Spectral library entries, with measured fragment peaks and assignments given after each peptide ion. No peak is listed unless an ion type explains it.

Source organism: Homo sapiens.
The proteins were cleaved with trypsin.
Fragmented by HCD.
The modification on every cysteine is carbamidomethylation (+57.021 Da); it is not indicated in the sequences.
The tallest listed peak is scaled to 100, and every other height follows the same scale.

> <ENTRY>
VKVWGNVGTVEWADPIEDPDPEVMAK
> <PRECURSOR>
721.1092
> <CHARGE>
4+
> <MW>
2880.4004
[674.354,100%] y6; [886.433,63%] y8; [213.087,47%] int. DP
[159.092,46%] imm(W); [443.721,41%] y8++; [455.214,41%] int. DPIE
[1130.504,28%] y10; [129.102,24%] y1-H2O; [217.082,22%] int. ED-CO
[337.680,22%] y6++; [1001.461,21%] y9; [185.092,20%] int. DP-CO
[326.171,18%] int. DPI; [789.378,17%] y7; [1169.631,17%] b11
[349.191,16%] y3; [102.055,15%] imm(E); [448.259,15%] y4
[211.144,15%] b2-NH3; [340.187,14%] int. PIE; [941.522,14%] b9
[1541.781,14%] b14; [373.150,14%] int. WAD; [923.507,14%] b9-H2O
[227.102,12%] int. PE; [1040.593,12%] b10; [762.885,12%] b14-NH3++
[762.386,11%] b14-H2O++; [771.389,11%] b14++; [670.823,10%] y12++
[783.451,9%] b7; [328.114,9%] int. DPD; [501.233,8%] y9++
[147.113,8%] y1; [228.171,8%] b2; [227.067,8%] int. ED-H2O
[1340.645,8%] y12; [218.150,8%] y2; [201.124,7%] y2-NH3
[245.077,7%] int. ED; [298.117,7%] int. EW-H2O; [811.404,6%] b15-NH3++
[316.128,6%] int. EW
Estimated probability: 99%

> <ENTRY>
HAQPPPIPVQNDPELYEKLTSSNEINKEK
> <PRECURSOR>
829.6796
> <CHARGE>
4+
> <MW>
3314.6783
[741.404,100%] b7; [266.137,74%] b5++; [1012.024,47%] y17++ iso1
[859.102,35%] y22+++; [405.251,35%] int. PPPI; [1011.525,34%] y17++
[434.215,31%] b4; [337.162,28%] b3; [554.257,25%] int. PVQND
[169.134,24%] int. PV-CO; [314.664,23%] b6++; [1126.058,22%] y19++
[1181.576,20%] y20-NH3++; [325.187,20%] int. PVQ; [1190.094,19%] y20++
[197.129,17%] int. PV; [1069.547,14%] y18++ iso1; [319.151,13%] b3-H2O
[1149.568,11%] y10; [129.102,10%] y1-H2O; [110.072,10%] imm(H)
[1069.039,9%] y18++; [217.611,8%] b4++; [1239.631,8%] y21++
[531.267,7%] b5; [101.071,7%] imm(Q); [419.731,7%] b8++
[1262.652,6%] y11; [136.076,6%] imm(Y); [1049.531,6%] y9 iso1
[1048.519,6%] y9; [518.293,6%] y4; [209.103,6%] b2
Estimated probability: 99%

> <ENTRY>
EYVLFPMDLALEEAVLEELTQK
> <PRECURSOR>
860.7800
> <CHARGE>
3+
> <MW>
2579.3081
[376.219,100%] y3; [293.113,95%] b2; [747.386,86%] y6
[120.081,75%] imm(F); [136.076,72%] imm(Y); [374.170,66%] b3-H2O
[230.113,64%] int. TQ; [392.182,62%] b3; [243.134,58%] int. LE
[1159.609,53%] y10; [487.254,52%] b4-H2O; [652.335,49%] b5
[959.532,46%] y8; [344.127,44%] int. PMD; [265.119,44%] a2
[213.159,23%] int. VL; [843.445,23%] y7-NH3; [505.269,21%] b4
[201.123,21%] int. DL-CO; [259.092,20%] int. EE; [1288.656,20%] y11
[1030.567,20%] y9; [300.156,19%] int. DLA; [618.350,19%] y5
[457.212,18%] int. PMDL; [372.178,18%] int. LEE; [964.987,17%] y17++
[261.160,17%] int. LF; [528.250,17%] int. PMDLA; [730.357,16%] y6-NH3
[185.127,16%] int. LA; [257.162,15%] y2-H2O; [1401.725,14%] y12
[173.092,14%] int. EA-CO; [258.144,14%] y2-NH3; [229.118,14%] int. DL
[201.087,12%] int. EA
Estimated probability: 99%